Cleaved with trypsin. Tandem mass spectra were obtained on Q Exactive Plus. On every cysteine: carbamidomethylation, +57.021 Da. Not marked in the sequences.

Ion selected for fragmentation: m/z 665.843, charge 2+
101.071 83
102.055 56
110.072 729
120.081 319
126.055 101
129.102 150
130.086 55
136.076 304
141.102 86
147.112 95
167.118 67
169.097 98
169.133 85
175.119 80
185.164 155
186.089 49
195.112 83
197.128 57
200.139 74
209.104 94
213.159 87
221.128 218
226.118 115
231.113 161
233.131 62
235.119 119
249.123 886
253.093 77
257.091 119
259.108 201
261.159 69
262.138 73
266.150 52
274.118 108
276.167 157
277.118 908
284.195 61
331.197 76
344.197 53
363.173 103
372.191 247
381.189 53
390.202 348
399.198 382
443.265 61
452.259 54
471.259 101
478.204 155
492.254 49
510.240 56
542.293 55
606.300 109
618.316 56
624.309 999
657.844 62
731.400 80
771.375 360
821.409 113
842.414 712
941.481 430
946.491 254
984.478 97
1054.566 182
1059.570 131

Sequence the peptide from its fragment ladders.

Precursor m/z = 665.843, charge = 2+, neutral mass = 1329.671 Da.

y series, read from the C-terminus, starting from water plus a proton (19.018):
y1 147.112: +128.094 = K
y2 262.138: +115.026 = D
y3 399.198: +137.060 = H
y5 624.309: +225.111 = a gap that may be P + Q (this step gives no order)
y6 771.375: +147.066 = F
y7 842.414: +71.039 = A
y8 941.481: +99.067 = V
y9 1054.566: +113.085 = L/I
Delta mass, final y ion to intact peptide (MH+): 276.11 = a gap that may be E + F (this step gives no order)

b series from the N-terminal end, starting value H+ (1.007):
b2 277.118: +276.111 = a gap that may be E + F (this step gives no order)
b3 390.202: +113.084 = L/I

What the steps support is <276.111>LVAF<225.111>HDK; they leave the rest open. I and L are not distinguished.

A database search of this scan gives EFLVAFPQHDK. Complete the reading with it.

Gap 276.111 -> EF (276.111)
Gap 225.111 -> PQ (225.111)
The peptide's calculated mass is 1329.672 Da.

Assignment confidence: near certain, 99%
Explained peaks: 624.309 = y5 | 277.118 = b2 | 249.123 = a2 | 110.072 = imm(H) | 842.414 = y7 | 941.481 = y8 | 399.198 = y3 | 771.375 = y6 | 390.202 = b3 | 120.081 = imm(F) | 372.191 = b3-H2O | 259.108 = b2-H2O | 1054.566 = y9 | 478.204 = PQHD internal | 185.164 = LV-CO internal | 129.102 = y1-H2O | 226.118 = PQ internal | 606.300 = y5-H2O | 471.259 = b4-H2O | 147.112 = y1 | 213.159 = LV internal | 101.071 = imm(Q) | 253.093 = HD internal | 262.138 = y2 | 261.159 = FL internal | 284.195 = LVA internal | 102.055 = a1 | 542.293 = b5-H2O | 130.086 = y1-NH3 | 381.189 = y3-H2O